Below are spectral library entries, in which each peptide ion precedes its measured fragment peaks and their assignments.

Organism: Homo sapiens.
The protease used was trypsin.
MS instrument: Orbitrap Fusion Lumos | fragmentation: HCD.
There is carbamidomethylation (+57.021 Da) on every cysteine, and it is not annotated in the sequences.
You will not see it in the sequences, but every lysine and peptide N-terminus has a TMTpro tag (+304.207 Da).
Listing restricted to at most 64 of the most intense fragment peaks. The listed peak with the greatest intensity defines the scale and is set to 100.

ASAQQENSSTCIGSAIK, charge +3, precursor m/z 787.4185
> {149.467, 6.2}
> {149.482, 7.0}
> {149.492, 10.1}
> {149.497, 7.2}
> {149.502, 10.9}
> {149.507, 8.2}
> {149.511, 12.2}
> {149.516, 18.4}
> {149.521, 19.6}
> {149.526, 34.7}
> {149.532, 25.7}
> {149.536, 48.9}
> {149.542, 89.6}
> {149.548, 66.6}
> {149.553, 26.9}
> {149.558, 36.8}
> {149.563, 25.7}
> {149.568, 18.9}
> {149.573, 16.5}
> {149.578, 7.8}
> {149.583, 12.2}
> {149.588, 7.5}
> {149.592, 10.1}
> {149.598, 8.0}
> {149.602, 6.5}
> {149.607, 6.9}
> {149.617, 6.7}
> {178.405, 17.0}
> {178.411, 21.5}
> {202.082, 7.3} internal-NS
> {230.170, 7.6}
> {240.097, 7.1} internal-QE-18
> {246.127, 10.8}
> {258.108, 8.4} internal-QE
> {305.214, 7.1} intact tag
> {331.693, 12.7}
> {376.251, 13.5} b1
> {395.722, 15.2}
> {451.320, 100.0} y1
> {460.244, 21.1}
> {463.283, 12.4} b2
> {517.265, 7.7}
> {534.320, 30.5} b3
> {551.776, 18.8}
> {560.781, 48.7}
> {564.404, 75.8} y2
> {595.292, 7.9}
> {635.441, 27.9} y3
> {637.308, 7.2}
> {662.379, 57.4} b4
> {722.473, 27.1} y4
> {761.483, 8.4} y5-18
> {779.494, 85.7} y5
> {790.437, 39.6} b5
> {892.578, 15.5} y6
> {919.480, 41.7} b6
> {1033.523, 24.9} b7
> {1052.608, 9.0} y7
> {1120.554, 20.2} b8
> {1207.587, 8.6} b9
> {1290.623, 7.3} b10-18
> {1291.625, 7.3} b10-18 isotope
> {1308.635, 6.2} b10
> {1309.636, 6.5} b10 isotope
Confidence: 0.99

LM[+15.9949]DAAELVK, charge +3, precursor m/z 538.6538
> {153.066, 1.5}
> {173.092, 1.4} internal-AE-28
> {178.408, 23.2}
> {185.165, 6.7} internal-LV-28
> {197.128, 2.3}
> {201.087, 13.4} internal-AE
> {213.160, 1.8} internal-LV
> {215.139, 4.6} internal-EL-28
> {230.170, 3.9}
> {243.134, 2.5} internal-EL
> {263.069, 3.1} internal-M[+15.9949]D
> {275.698, 2.5} y2^2+
> {283.170, 15.8}
> {305.214, 5.0} intact tag
> {308.685, 4.5}
> {314.171, 1.4} internal-AEL
> {340.183, 1.7}
> {340.684, 32.1}
> {344.203, 2.9}
> {353.200, 2.2}
> {376.203, 36.5}
> {387.701, 2.1}
> {388.288, 2.7}
> {390.303, 1.5} a1
> {411.721, 8.9}
> {418.299, 16.8} b1
> {450.317, 4.1}
> {451.320, 100.0} y1
> {501.336, 1.6} b2-64
> {549.384, 3.0}
> {550.388, 72.8} y2
> {565.334, 7.5} b2
> {591.287, 8.3}
> {592.290, 12.2}
> {616.362, 8.4} b3-64
> {663.472, 21.9} y3
> {679.358, 2.5}
> {680.361, 59.6} b3
> {687.399, 5.7} b4-64
> {704.370, 2.2}
> {705.374, 3.2}
> {723.402, 2.0} a4
> {751.397, 31.0} b4
> {758.436, 6.9} b5-64
> {773.393, 2.1}
> {774.394, 3.7}
> {774.503, 2.8} y4-18
> {792.404, 1.6}
> {792.515, 8.8} y4
> {794.439, 2.1} a5
> {822.434, 27.3} b5
> {859.484, 1.9}
> {863.551, 5.3} y5
> {874.439, 3.1}
> {875.442, 4.5}
> {887.478, 14.8} b6-64
> {923.481, 3.8} a6
> {945.477, 1.3}
> {946.477, 1.7}
> {950.474, 1.8}
> {951.476, 56.2} b6
> {963.487, 1.7}
> {1000.561, 2.1} b7-64
> {1064.559, 5.8} b7
Confidence: 0.99

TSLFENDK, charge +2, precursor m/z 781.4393
> {175.119, 3.8}
> {178.405, 47.6}
> {178.411, 50.5}
> {179.170, 3.0}
> {230.170, 36.1}
> {232.177, 6.3}
> {233.180, 12.1}
> {248.194, 3.2}
> {305.214, 32.6} intact tag
> {323.225, 6.1}
> {362.236, 6.1}
> {378.267, 4.1} a1
> {388.288, 13.3}
> {406.262, 27.5} b1
> {418.298, 3.5}
> {451.320, 100.0} y1
> {475.284, 4.1} b2-18
> {493.294, 26.2} b2
> {535.248, 3.8}
> {548.373, 8.4}
> {556.315, 3.9}
> {566.347, 25.1} y2
> {578.384, 8.4} a3
> {588.369, 6.6} b3-18
> {606.379, 31.6} b3
> {618.371, 8.3}
> {653.379, 8.7}
> {663.363, 4.0} y3-17
> {680.390, 26.4} y3
> {717.428, 8.5}
> {725.451, 6.2} a4
> {749.425, 7.9}
> {753.445, 32.3} b4
> {763.427, 51.1}
> {764.411, 83.5}
> {772.435, 14.2} prec-18^2+
> {791.421, 5.3} y4-18
> {809.432, 25.5} y4
> {854.494, 4.4} a5
> {882.489, 36.9} b5
> {956.501, 30.6} y5
> {996.533, 14.5} b6
> {1069.585, 11.4} y6
> {1093.546, 3.2} b7-18
> {1111.559, 56.1} b7
> {1129.570, 9.6}
> {1156.617, 26.6} y7
> {1176.585, 3.4}
> {1177.590, 3.9}
> {1241.604, 3.7}
> {1257.664, 20.7}
> {1329.702, 7.8}
> {1332.707, 19.5}
> {1376.725, 3.6}
> {1382.727, 7.2}
> {1383.717, 12.8}
> {1387.728, 10.1}
> {1389.733, 12.5}
> {1399.744, 15.4}
> {1400.738, 72.5}
> {1401.735, 88.1}
> {1404.746, 42.5}
> {1405.750, 59.2}
> {1406.753, 92.3}
Confidence: 0.99

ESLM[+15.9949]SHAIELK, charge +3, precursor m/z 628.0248
> {110.071, 71.4} immonium H
> {178.406, 65.0}
> {178.412, 34.5}
> {179.093, 10.2}
> {197.103, 22.2} internal-SH-28
> {209.103, 7.6} internal-HA
> {225.098, 7.6} internal-SH
> {230.170, 15.7}
> {305.215, 13.1} intact tag
> {348.257, 7.1}
> {391.208, 8.0}
> {434.257, 13.5} b1
> {448.252, 8.6}
> {451.320, 87.2} y1
> {457.257, 32.9}
> {462.249, 15.2}
> {467.288, 5.8}
> {471.254, 37.4}
> {480.251, 20.1}
> {489.256, 97.5}
> {492.775, 6.0}
> {494.248, 26.7} b6-18^2+
> {503.253, 69.3} b6^2+
> {506.773, 54.9}
> {507.818, 13.7} y6^2+
> {521.289, 17.2} b2
> {524.775, 15.1}
> {529.767, 5.5} b7-18^2+
> {538.772, 62.7} b7^2+
> {563.315, 8.8}
> {564.404, 71.6} y2
> {581.316, 9.7}
> {592.349, 7.2}
> {595.314, 19.4} b8^2+
> {601.023, 6.9}
> {606.379, 6.9} a3
> {606.693, 22.4} prec-64^3+
> {607.027, 46.4} prec-64^3+ isotope
> {634.373, 36.9} b3
> {659.836, 25.2} b9^2+
> {675.437, 13.2} y3-18
> {693.447, 100.0} y3
> {717.411, 20.5} b4-64
> {781.409, 37.6} b4
> {786.433, 12.3}
> {804.443, 40.4} b5-64
> {806.531, 90.5} y4
> {828.968, 11.3}
> {829.468, 19.3}
> {831.474, 14.4}
> {831.975, 16.9}
> {832.476, 22.8}
> {850.430, 12.8} b5-18
> {861.466, 9.1}
> {861.967, 13.2}
> {863.472, 11.9}
> {864.475, 24.8}
> {868.441, 39.6} b5
> {877.568, 60.5} y5
> {1014.626, 7.0} y6
> {1095.534, 5.8}
> {1100.548, 5.5}
> {1101.555, 6.6}
> {1822.008, 6.0}
Confidence: 0.99